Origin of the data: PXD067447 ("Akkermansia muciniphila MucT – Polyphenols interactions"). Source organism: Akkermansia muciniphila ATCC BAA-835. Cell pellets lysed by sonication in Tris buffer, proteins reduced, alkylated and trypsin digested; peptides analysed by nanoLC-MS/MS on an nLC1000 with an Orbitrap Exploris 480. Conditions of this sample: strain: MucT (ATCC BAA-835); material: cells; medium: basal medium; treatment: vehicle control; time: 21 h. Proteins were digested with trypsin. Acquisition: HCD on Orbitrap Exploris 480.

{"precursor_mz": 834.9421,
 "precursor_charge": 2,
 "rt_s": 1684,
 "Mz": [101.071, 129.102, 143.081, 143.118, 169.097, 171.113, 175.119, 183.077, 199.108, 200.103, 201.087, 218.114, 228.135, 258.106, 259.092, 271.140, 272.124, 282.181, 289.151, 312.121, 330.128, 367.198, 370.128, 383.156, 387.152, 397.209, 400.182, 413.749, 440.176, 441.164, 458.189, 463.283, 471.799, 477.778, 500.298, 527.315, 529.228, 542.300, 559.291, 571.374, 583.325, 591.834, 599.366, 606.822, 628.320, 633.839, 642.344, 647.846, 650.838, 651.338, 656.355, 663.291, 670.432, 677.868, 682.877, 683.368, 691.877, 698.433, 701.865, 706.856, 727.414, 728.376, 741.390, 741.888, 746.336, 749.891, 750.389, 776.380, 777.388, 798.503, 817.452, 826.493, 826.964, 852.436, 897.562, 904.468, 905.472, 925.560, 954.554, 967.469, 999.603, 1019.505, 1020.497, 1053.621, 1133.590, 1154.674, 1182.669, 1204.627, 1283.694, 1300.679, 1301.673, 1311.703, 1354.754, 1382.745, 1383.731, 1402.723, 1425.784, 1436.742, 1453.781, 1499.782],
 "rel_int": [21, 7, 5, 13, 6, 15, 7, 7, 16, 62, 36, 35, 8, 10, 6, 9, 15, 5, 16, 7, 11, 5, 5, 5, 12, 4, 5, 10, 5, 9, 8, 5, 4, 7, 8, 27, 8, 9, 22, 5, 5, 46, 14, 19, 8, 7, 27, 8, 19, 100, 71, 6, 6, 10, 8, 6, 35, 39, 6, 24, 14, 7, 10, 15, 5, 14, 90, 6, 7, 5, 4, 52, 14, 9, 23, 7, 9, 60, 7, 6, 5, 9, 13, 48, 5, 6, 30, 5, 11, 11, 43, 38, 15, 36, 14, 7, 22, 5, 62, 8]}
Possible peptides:
1. GIPTPAIDKLAEQGCR (90%)
Modified residues: none | Share of listed intensity explained: 8% | Bonds covered: 7 of 15 | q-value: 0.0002 | Organism: Akkermansia muciniphila | Observed mass: 1667.870 Da | Residues the ladder does not order: G1-I2, P3-T4, P5-I7, A11-C15
Annotation: 101.07 is Q immonium, 143.12 is a2+, 171.11 is b2+, 175.12 is y1+, 650.84 is y12++, 663.29 is y6+, 749.89 is y14++, 776.38 is y7+, 904.47 is y8+, 1019.51 is y9+, 1300.68 is y12+, 1383.73 is y13-H2O+